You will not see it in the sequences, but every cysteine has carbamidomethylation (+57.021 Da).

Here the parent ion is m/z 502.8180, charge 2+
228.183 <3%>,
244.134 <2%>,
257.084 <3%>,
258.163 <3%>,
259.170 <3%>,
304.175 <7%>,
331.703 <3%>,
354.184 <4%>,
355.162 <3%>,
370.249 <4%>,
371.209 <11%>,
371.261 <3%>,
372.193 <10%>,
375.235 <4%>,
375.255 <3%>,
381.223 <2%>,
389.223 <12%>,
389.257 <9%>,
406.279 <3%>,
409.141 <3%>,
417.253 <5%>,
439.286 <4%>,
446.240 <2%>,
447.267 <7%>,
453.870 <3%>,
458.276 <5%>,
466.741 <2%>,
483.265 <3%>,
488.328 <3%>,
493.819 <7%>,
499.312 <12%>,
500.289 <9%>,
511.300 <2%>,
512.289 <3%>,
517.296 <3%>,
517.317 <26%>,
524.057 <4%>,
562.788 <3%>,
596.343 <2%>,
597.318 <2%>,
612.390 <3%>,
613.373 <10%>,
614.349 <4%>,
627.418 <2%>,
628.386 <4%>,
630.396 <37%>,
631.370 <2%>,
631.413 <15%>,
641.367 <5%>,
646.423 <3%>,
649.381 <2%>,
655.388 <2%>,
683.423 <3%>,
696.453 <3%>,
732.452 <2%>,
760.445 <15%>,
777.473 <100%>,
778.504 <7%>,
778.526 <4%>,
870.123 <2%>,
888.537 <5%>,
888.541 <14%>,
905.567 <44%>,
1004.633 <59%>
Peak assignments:
  777.473 y(6)
  1004.633 p
  905.567 y(7)
  630.396 y(5)
  517.317 y(4)
  760.445 y(6)-NH3
  389.223 y(3)
  371.209 y(3)-H2O
  372.193 y(3)-NH3
  613.373 y(5)-NH3
  389.257 int KFL
  500.289 y(4)-NH3
  493.819 p-H2O^2
  888.537 y(7)-NH3
  370.249 int LKQ
  375.235 b(3)
  488.328 b(4)
  244.134 y(2)-NH3
Ranked matches:
1) VKFLKQNK (95%)
Mods: none
Chemical formula: C47H81N13O11
Matched intensity: 67%
Backbone bonds with an ion: 5 of 7
Precursor neutral mass: 1003.621 Da
Order taken from the database: Q6-K8

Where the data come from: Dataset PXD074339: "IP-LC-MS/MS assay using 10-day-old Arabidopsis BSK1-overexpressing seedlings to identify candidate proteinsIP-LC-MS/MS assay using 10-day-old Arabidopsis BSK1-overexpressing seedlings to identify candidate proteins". Taxonomy: Arabidopsis thaliana. Recorded for this sample: material: seedlings; time: 10 days; extract: anti-GFP immunoprecipitation. Digestion of the proteins employed trypsin. Tandem mass spectra were obtained on timsTOF Pro by means of CID fragmentation.